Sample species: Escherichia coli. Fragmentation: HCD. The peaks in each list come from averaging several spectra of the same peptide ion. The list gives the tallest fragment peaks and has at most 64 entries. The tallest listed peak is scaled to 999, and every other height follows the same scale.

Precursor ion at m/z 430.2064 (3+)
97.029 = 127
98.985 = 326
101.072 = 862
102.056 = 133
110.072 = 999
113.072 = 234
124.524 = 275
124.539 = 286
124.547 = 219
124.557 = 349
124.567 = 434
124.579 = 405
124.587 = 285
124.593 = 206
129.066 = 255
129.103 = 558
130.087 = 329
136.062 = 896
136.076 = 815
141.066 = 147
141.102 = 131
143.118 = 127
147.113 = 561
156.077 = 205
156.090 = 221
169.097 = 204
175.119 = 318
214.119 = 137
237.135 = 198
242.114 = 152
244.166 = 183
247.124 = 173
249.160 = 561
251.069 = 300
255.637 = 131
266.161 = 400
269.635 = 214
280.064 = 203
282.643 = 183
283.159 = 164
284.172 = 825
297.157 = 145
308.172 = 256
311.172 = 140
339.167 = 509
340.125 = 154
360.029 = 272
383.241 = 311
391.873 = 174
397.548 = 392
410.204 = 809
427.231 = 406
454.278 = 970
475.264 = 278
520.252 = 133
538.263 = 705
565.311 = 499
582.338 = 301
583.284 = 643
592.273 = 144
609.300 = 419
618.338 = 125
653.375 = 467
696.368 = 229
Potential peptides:
1. S(+79.97)ATPAQAQAVHK 70%
2. SAT(+79.97)PAQAQAVHK 30%
Species: Escherichia coli
Peak identities (first sequence):
101.072 imm. Q
110.072 imm. H
129.103 y1-H2O
130.087 y1-NH3
141.066 b2-H3PO4
147.113 y1
242.114 b3-H3PO4
266.161 y2-H2O
283.159 y5-NH3++
284.172 y2
297.157 internal PAQ
308.172 internal AVH
339.167 b4-H3PO4
383.241 y3
397.548 precursor-H3PO4+++
410.204 b5-H3PO4
454.278 y4
475.264 y9++
538.263 b6-H3PO4
565.311 y5-NH3
582.338 y5
609.300 b7-H3PO4
653.375 y6